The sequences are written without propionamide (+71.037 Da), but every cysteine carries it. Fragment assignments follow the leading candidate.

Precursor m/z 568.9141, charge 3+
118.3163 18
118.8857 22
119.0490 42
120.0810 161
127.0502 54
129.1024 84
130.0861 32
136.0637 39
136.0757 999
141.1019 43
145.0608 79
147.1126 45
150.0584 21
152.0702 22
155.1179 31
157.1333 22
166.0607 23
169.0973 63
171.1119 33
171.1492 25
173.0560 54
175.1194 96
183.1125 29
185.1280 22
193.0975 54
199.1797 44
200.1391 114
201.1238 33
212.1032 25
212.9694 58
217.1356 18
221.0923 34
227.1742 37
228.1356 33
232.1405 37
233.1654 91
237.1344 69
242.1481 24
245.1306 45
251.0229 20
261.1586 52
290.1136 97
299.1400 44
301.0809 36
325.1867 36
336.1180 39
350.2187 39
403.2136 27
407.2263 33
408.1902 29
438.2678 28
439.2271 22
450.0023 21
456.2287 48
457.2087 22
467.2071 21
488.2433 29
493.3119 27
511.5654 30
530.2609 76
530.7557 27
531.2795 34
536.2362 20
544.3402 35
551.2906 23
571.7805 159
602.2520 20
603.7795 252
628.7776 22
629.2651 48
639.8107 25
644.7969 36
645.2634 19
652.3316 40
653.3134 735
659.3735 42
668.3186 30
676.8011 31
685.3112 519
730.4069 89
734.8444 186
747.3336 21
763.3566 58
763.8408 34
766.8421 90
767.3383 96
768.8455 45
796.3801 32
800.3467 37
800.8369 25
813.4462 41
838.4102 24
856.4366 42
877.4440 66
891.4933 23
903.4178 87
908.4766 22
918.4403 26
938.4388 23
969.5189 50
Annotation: immonium F (120.0810), y1-H2O (129.1024), y1-NH3 (130.0861), immonium Y (136.0757), a2 (145.0608), y1 (147.1126), b2 (173.0560), LS-H2O internal (183.1125), LS internal (201.1238), y2 (261.1586), b3 (336.1180), y11(3+) (457.2087), y12(3+) (511.5654), y10(2+) (603.7795), y5 (653.3134), y11-NH3(2+) (676.8011), y11(2+) (685.3112), y12(2+) (766.8421), y12(2+)+i (767.3383), b7 (800.3467)
Top hit: GDYYLSTETNFMNK + a sodium ion in place of a proton (+21.982 Da) (site open)
Estimated probability: 80%
Neutral mass: 1703.720 Da

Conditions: This sample is of Bos taurus origin. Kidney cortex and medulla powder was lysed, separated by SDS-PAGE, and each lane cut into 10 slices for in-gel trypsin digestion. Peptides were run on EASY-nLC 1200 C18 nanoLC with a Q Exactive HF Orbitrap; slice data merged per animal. The sample: strain: German Holstein; material: kidney cortex and medulla; medium: total mixed ration, 15% crude protein. Cleavage enzyme: trypsin. Measured on Q Exactive HF.